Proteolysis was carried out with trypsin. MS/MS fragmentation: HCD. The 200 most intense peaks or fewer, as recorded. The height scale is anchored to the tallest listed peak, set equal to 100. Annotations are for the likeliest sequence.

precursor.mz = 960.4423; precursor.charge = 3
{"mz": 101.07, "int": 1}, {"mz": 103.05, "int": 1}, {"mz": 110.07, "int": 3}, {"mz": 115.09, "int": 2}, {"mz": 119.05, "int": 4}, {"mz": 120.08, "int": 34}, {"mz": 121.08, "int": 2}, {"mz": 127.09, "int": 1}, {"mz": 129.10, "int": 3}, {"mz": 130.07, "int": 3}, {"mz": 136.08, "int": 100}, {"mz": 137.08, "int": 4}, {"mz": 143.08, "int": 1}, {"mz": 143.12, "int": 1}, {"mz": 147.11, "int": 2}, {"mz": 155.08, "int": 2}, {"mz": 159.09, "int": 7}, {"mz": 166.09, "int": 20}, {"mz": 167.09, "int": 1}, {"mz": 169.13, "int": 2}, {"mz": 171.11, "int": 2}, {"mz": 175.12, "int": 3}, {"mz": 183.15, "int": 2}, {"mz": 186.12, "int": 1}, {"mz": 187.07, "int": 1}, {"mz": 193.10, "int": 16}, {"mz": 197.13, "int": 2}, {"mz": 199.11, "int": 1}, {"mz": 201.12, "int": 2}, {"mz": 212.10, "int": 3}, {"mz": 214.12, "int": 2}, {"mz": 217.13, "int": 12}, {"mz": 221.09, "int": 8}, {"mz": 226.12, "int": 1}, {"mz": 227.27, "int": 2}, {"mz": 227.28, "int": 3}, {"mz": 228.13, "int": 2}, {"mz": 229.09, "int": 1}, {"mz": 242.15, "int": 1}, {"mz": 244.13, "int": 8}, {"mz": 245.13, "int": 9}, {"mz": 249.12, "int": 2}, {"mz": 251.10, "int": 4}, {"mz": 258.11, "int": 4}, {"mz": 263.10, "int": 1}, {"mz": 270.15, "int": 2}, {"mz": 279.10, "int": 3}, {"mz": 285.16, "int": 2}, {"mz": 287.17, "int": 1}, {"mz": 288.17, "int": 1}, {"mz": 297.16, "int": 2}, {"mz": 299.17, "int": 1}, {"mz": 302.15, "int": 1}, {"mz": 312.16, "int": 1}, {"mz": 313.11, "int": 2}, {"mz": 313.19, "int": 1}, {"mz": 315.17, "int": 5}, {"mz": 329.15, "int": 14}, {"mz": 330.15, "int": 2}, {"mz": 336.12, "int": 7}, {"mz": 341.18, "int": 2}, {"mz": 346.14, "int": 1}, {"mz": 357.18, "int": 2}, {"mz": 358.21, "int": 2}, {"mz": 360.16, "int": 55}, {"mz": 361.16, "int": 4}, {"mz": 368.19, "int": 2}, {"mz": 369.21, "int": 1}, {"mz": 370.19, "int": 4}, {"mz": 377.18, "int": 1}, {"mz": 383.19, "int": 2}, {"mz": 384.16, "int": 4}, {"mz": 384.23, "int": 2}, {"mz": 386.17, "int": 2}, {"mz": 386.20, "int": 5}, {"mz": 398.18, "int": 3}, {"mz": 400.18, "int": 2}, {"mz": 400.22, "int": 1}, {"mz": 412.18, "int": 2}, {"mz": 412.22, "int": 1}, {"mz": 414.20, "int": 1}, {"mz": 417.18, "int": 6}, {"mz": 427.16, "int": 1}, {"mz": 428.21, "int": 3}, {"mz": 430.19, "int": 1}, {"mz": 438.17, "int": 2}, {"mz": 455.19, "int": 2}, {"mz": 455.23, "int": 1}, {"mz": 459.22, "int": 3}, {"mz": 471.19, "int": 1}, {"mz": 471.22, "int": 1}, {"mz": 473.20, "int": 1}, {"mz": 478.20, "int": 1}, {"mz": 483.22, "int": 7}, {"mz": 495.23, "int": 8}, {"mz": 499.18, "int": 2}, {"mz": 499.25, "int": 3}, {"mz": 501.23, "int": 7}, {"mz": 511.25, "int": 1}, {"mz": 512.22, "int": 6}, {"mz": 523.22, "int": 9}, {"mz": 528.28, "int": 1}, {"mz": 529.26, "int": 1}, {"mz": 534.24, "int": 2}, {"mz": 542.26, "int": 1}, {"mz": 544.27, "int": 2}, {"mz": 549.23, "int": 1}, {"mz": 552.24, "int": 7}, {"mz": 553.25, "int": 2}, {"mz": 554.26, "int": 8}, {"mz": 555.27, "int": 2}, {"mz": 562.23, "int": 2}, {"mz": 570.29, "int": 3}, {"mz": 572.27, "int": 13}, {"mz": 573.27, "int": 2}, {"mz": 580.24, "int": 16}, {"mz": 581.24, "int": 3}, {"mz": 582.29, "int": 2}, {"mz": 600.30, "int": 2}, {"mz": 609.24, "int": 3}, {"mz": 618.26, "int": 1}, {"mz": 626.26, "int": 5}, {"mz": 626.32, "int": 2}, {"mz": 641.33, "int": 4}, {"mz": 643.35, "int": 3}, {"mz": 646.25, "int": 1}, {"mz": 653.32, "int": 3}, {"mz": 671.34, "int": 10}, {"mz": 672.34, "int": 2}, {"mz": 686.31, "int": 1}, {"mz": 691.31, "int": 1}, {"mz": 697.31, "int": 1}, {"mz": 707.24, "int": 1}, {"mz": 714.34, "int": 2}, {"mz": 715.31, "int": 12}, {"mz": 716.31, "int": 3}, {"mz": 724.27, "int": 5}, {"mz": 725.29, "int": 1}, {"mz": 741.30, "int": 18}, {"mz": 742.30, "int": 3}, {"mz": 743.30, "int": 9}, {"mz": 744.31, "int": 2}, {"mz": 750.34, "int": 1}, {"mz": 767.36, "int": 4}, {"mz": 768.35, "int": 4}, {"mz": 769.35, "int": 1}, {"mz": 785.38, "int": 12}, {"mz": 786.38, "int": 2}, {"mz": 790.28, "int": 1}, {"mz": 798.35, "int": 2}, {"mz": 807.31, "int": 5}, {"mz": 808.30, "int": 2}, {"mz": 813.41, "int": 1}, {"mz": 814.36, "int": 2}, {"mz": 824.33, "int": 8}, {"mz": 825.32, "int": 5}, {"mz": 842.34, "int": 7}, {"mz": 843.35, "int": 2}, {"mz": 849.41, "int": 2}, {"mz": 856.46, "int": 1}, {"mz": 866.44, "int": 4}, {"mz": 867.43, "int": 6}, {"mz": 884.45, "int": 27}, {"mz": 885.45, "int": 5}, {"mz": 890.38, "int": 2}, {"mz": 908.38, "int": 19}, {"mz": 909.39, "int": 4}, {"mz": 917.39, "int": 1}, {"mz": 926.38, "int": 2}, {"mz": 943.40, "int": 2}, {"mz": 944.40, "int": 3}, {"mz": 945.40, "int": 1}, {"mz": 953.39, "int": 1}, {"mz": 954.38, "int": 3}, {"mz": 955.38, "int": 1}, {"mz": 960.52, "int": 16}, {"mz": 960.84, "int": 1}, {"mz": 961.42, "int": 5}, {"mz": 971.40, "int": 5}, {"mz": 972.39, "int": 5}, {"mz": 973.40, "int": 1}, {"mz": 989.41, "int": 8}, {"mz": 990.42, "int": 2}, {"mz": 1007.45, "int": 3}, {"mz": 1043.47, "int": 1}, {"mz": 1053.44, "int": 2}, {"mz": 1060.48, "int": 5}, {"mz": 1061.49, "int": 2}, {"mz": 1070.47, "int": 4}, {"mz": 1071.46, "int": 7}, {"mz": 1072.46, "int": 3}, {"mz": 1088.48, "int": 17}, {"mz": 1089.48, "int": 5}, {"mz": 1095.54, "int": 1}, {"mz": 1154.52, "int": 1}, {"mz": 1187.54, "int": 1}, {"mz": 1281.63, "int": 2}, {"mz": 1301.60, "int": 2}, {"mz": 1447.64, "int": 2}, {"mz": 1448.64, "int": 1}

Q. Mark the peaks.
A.
* 115.09 = int. AA-CO
* 120.08 = immonium F
* 121.08 = immonium F isotope
* 127.09 = int. PG-CO
* 136.08 = immonium Y
* 137.08 = immonium Y isotope
* 143.08 = int. AA
* 143.12 = int. VA-CO
* 155.08 = int. PG
* 159.09 = immonium W
* 166.09 = y1
* 167.09 = y1 isotope
* 169.13 = int. VP-CO
* 171.11 = int. VA
* 186.12 = int. VN-CO
* 187.07 = int. AD
* 193.10 = int. YG-CO
* 197.13 = int. VP
* 212.10 = int. PGG
* 214.12 = int. VN
* 217.13 = int. PF-CO
* 221.09 = int. YG
* 226.12 = b3-H2O
* 228.13 = int. GVA
* 229.09 = int. NN
* 242.15 = int. VAA
* 244.13 = b3
* 245.13 = int. PF
* 249.12 = int. TF
* 251.10 = int. DY-CO
* 258.11 = int. AAD
* 263.10 = int. FD
* 279.10 = int. DY
* 285.16 = int. AVN
* 287.17 = a4
* 297.16 = b4-H2O
* 299.17 = int. GVAA
* 313.19 = int. VNV
* 315.17 = b4
* 329.15 = y2
* 330.15 = y2 isotope
* 336.12 = int. DYG
* 357.18 = int. VAAD
* 358.21 = a5
* 360.16 = int. PFD
* 361.16 = int. PFD isotope
* 368.19 = b5-H2O
* 384.16 = int. YGY
* 384.23 = int. AVNV
* 386.17 = y3
* 386.20 = b5
* 398.18 = int. PGGW
* 400.18 = int. DAVN
* 459.22 = int. VPFD
* 478.20 = int. NDTF
* 483.22 = b6-H2O
* 499.18 = int. DYGY
* 501.23 = b6
* 512.22 = int. PGGWN
* 523.22 = int. PFDY
* 544.27 = a7
* 549.23 = y4
* 554.26 = b7-H2O
* 572.27 = b7
* 573.27 = b7 isotope
* 580.24 = int. PFDYG
* 581.24 = int. PFDYG isotope
* 646.25 = y5-H2O
* 653.32 = b8-H2O
* 671.34 = b8
* 672.34 = b8 isotope
* 743.30 = int. PFDYGY
* 744.31 = int. PFDYGY isotope
* 767.36 = b9-H2O
* 768.35 = b9-NH3
* 769.35 = b9-NH3 isotope
* 785.38 = b9
* 786.38 = b9 isotope
* 856.46 = a10
* 866.44 = b10-H2O
* 867.43 = b10-NH3
* 884.45 = b10
* 885.45 = b10 isotope
* 890.38 = y7-H2O
* 908.38 = y7
* 909.39 = y7 isotope
* 1007.45 = y8
* 1095.54 = b13
* 1154.52 = y9
* 1281.63 = b14

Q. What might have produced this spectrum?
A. SGVAADAVNVPGGWNNDTFVPFDYGYF
Assignment confidence: 99%

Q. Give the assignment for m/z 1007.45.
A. m/z 1007.45 represents y8, namely the last 8 residues (VPFDYGYF), charge 1+.

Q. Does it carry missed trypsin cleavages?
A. Zero.

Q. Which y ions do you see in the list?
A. y1, y2, y3, y4, y7, y8 and y9.